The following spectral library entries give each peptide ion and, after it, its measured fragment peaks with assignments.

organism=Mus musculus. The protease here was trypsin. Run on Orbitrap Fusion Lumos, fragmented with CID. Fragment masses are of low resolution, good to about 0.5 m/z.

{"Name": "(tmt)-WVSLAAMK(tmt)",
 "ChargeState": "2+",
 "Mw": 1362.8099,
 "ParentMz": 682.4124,
 "msms": [[230.22,381],[337.17,34],[343.19,65],[344.25,39],[376.28,315,"y1"],[388.28,265,"a1"],[415.23,38],[416.30,791,"b1"],[456.28,36],[457.33,123],[487.34,126,"a2"],[507.36,408,"y2"],[515.41,675,"b2"],[524.29,58],[533.30,202],[559.25,46],[574.18,40,"a3"],[578.30,566,"y3"],[579.22,46,"y3 isotope"],[584.22,41,"b3-18"],[602.31,341,"b3"],[603.56,105],[605.70,43],[615.66,42],[629.88,43],[649.38,745,"y4"],[654.50,101],[655.82,68],[659.40,56],[660.96,575],[662.14,68],[664.18,54],[667.15,86],[669.32,86],[673.40,330,"precursor-18(2+)"],[687.41,47,"a4"],[697.39,119,"b4-18"],[715.29,320,"b4"],[742.25,36],[758.36,38,"a5"],[759.03,47],[762.41,294,"y5"],[786.33,506,"b5"],[787.31,69,"b5 isotope"],[805.19,39],[808.72,58],[822.16,35],[831.45,277,"y6-18"],[849.37,1000,"y6"],[850.38,108,"y6 isotope"],[857.40,441,"b6"],[858.49,92,"b6 isotope"],[868.55,35],[948.58,910,"y7"],[988.48,258,"b7"],[1006.45,54],[1027.44,47],[1134.63,297],[1188.50,35],[1205.57,309],[1206.62,583],[1207.73,122],[1208.60,304],[1209.79,285]]}
Confidence: 99%

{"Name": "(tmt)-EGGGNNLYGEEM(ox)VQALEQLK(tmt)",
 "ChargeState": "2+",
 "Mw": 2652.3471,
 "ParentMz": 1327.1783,
 "msms": [[617.40,14,"y3"],[746.36,17,"y4"],[758.40,14],[759.38,10],[859.49,12,"y5"],[871.39,28,"b7"],[872.55,13,"b7 isotope"],[930.40,19],[1034.42,32,"b8"],[1035.38,16,"b8 isotope"],[1041.46,10],[1058.54,21,"y7"],[1059.64,14,"y7 isotope"],[1220.51,16,"b10"],[1221.78,30],[1278.38,13],[1287.06,162],[1294.87,15],[1295.84,1000],[1310.30,17],[1349.80,17],[1369.76,11],[1433.70,12],[1555.93,15],[1557.06,17],[1596.79,17],[1619.92,13],[1620.92,30],[1720.01,14],[1724.87,11],[1783.92,17],[1908.87,13]]}
Confidence: 99%

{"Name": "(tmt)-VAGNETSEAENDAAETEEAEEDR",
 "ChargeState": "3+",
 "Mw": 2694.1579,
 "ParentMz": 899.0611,
 "msms": [[290.16,113,"y2"],[329.29,125,"b1"],[419.28,287,"y3"],[500.25,127],[544.97,190,"b9(2+)"],[548.22,579,"y4"],[549.06,86,"y4 isotope"],[560.29,89],[609.27,139,"b10(2+)"],[616.23,85,"y11-18(2+)"],[619.33,526,"y5"],[700.32,223,"b5"],[701.23,77,"b5 isotope"],[714.76,177,"b12-18(2+)"],[715.43,80],[723.87,612,"b12(2+)"],[730.25,99,"y6-18"],[748.25,444,"y6"],[750.46,256,"b13-18(2+)"],[751.19,115],[759.47,1000,"b13(2+)"],[777.28,103],[786.23,433],[794.95,904,"b14(2+)"],[801.29,373,"b6"],[804.29,86,"y14(2+)"],[839.89,87,"y15(2+)"],[850.32,117,"b15-18(2+)"],[851.02,106],[859.45,579,"b15(2+)"],[877.28,432,"y7"],[887.18,565],[888.35,171],[890.01,88],[909.87,142,"b16(2+)"],[960.38,122,"y8-18"],[965.46,419,"b17-18(2+)"],[974.25,94,"b17(2+)"],[978.37,895,"y8"],[1017.62,683,"b8"],[1030.05,93,"b18-18(2+)"],[1039.02,378,"b18(2+)"],[1065.51,150,"b19-18(2+)"],[1074.62,688,"b19(2+)"],[1088.48,310,"b9"],[1089.55,389],[1107.59,834,"y9"],[1129.87,101],[1139.10,504,"b20(2+)"],[1160.50,135,"y10-18"],[1178.68,514,"y10"],[1189.37,77,"a10"],[1203.49,201,"b21(2+)"],[1204.24,85],[1217.80,393,"b10"],[1249.58,172,"y11"],[1260.70,114],[1331.67,104,"b11"],[1364.59,98,"y12"],[1446.79,146,"b12"],[1478.74,92,"y13"],[1517.83,182,"b13"],[1588.85,162,"b14"],[1717.91,189,"b15"]]}
Confidence: 99%

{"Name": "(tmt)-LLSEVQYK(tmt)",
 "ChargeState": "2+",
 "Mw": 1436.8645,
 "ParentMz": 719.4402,
 "msms": [[230.21,347],[315.42,250,"a1"],[343.37,440,"b1"],[376.33,500,"y1"],[456.43,406,"b2"],[491.18,124],[539.44,426,"y2"],[543.40,144,"b3"],[562.20,350],[563.20,124],[566.00,102],[572.40,121],[611.49,380],[640.24,107],[645.57,196],[646.26,209],[652.91,122],[654.38,109,"b4-18"],[655.29,176],[658.39,208],[665.95,167],[667.35,649,"y3"],[669.73,111],[672.43,564,"b4"],[674.39,194],[675.28,247],[684.34,187],[686.26,207],[687.26,225],[687.87,96],[691.31,176],[692.30,121],[697.10,113],[701.44,330],[702.41,127],[703.34,95],[704.17,210],[705.22,294],[707.28,248],[709.69,100],[710.58,1000,"precursor-18(2+)"],[741.65,110],[766.46,317,"y4"],[771.42,446,"b5"],[779.06,188],[798.52,97],[822.31,178],[856.76,99],[895.42,156,"y5"],[899.47,397,"b6"],[900.49,94,"b6 isotope"],[937.06,109],[982.41,673,"y6"],[983.28,168,"y6 isotope"],[1062.47,180,"b7"],[1080.39,94],[1095.59,638,"y7"],[1096.66,95,"y7 isotope"],[1208.71,223],[1279.67,296],[1280.64,476],[1281.72,233],[1282.80,251],[1283.80,290]]}
Confidence: 99%

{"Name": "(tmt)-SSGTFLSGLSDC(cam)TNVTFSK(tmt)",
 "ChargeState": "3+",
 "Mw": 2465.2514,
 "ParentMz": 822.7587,
 "msms": [[376.27,146,"y1"],[463.29,237,"y2"],[464.22,46,"y2 isotope"],[473.24,35],[540.16,46],[583.70,50],[610.37,172,"y3"],[693.36,34,"y4-18"],[694.37,49],[707.11,36],[709.37,91,"b5"],[711.33,361,"y4"],[711.99,36],[712.61,72],[726.30,49],[750.71,51],[754.71,33],[772.04,34],[779.37,43,"y12(2+)"],[780.28,42],[782.45,35],[786.37,146],[787.23,49],[790.91,55],[796.01,86],[797.58,39],[801.25,38],[802.85,40],[804.07,55],[804.97,62],[806.20,61],[807.05,32],[807.94,42],[810.71,218,"y5"],[813.74,138],[860.93,39],[866.01,35],[869.40,47],[878.50,1000,"b15(2+)"],[886.30,76],[890.74,46],[909.27,64],[911.84,38],[912.72,35],[914.32,49],[919.68,55],[920.37,102,"b16-18(2+) or b16-17(2+)"],[924.21,83,"y6"],[925.24,51,"y6 isotope"],[926.55,34],[929.05,155,"b16(2+)"],[933.93,35],[966.35,72,"b8"],[971.46,46],[978.70,38],[984.48,55],[993.49,346,"b17-18(2+)"],[1002.76,45],[1014.41,37],[1025.31,37],[1046.13,231,"b18(2+)"],[1079.46,103,"b9"],[1080.60,55,"b9 isotope"],[1166.49,35,"b10"]]}
Confidence: 99%